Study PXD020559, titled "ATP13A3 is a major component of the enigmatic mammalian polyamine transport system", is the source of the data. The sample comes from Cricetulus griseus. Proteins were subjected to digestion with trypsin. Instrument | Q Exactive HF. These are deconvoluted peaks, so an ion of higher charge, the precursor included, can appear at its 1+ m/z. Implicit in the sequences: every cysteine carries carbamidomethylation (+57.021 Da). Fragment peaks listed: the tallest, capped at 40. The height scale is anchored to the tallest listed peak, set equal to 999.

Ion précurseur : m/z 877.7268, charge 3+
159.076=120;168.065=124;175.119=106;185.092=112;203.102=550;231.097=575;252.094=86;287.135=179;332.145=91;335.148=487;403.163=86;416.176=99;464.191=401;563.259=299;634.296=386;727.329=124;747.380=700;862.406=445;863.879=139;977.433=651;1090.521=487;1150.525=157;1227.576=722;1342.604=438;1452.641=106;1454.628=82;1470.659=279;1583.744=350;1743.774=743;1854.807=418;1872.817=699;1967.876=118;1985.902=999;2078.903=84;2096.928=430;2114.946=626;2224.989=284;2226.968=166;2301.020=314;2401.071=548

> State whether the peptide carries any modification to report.
No.

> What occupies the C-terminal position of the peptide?
R = arginine.

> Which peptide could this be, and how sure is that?
1. TETGQELECLQDHLDDLAVECR (prob. 0.99)

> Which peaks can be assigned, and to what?
159.076: int. TG
175.119: y1
203.102: a2
231.097: b2
287.135: int. TGQ
332.145: b3
335.148: y2
403.163: int. LEC
416.176: int. ETGQ
464.191: y3
563.259: y4
634.296: y5
747.380: y6
862.406: y7
863.879: y14-NH3²⁺
977.433: y8
1090.521: y9
1150.525: y19²⁺
1227.576: y10
1342.604: y11
1452.641: y12-H2O
1470.659: y12
1583.744: y13
1743.774: y14
1854.807: y15-H2O
1872.817: y15
1967.876: y16-H2O
1985.902: y16
2096.928: y17-H2O
2114.946: y17
2224.989: y18-H2O
2401.071: y20

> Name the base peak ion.
Identity of m/z 1985.902: y16 - the last 16 residues (LECLQDHLDDLAVECR), charge 1+.

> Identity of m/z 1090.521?
At m/z 1090.521 the ion is y9, which denotes the last 9 residues (LDDLAVECR), charge 1+.

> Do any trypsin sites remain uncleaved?
Count: 0.

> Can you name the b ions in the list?
b2 and b3.